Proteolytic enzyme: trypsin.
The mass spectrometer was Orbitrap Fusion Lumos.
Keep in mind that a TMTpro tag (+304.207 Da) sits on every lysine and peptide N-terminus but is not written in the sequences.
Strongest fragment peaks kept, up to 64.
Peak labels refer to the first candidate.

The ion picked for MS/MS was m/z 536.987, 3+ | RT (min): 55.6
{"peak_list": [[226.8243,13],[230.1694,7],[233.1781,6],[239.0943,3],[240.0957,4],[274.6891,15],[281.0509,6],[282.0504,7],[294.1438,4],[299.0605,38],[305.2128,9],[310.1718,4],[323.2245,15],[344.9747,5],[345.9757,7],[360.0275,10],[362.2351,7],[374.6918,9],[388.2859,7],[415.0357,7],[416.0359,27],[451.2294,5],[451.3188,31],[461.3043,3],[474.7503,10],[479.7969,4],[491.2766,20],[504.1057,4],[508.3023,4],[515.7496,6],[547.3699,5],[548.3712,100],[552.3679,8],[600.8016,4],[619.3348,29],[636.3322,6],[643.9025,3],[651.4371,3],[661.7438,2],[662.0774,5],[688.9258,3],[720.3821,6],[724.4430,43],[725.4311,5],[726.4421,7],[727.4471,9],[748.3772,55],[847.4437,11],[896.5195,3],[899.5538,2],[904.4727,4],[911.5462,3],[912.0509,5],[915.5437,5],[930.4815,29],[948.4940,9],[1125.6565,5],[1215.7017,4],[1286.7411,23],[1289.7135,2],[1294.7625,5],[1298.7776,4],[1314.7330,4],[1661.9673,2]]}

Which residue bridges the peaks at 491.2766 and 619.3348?
The gap equals 128.0582 and corresponds to glutamine (Q), which has a residue mass of 128.0586.

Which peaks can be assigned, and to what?
* 274.6891 = y2^2
* 305.2128 = whole tag
* 362.2351 = b1
* 451.3188 = y1
* 491.2766 = b2
* 548.3712 = y2
* 619.3348 = b3
* 720.3821 = a4
* 748.3772 = b4
* 847.4437 = b5
* 930.4815 = b6-18
* 948.4940 = b6

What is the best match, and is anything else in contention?
GEQEVTIPK
Confidence: 99%

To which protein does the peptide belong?
tRNA pseudouridine synthase B (truB, Q6MMS4), residues 139 to 147.

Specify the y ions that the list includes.
y1 and y2.

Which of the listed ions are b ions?
b1, b2, b3, b4, b5 and b6.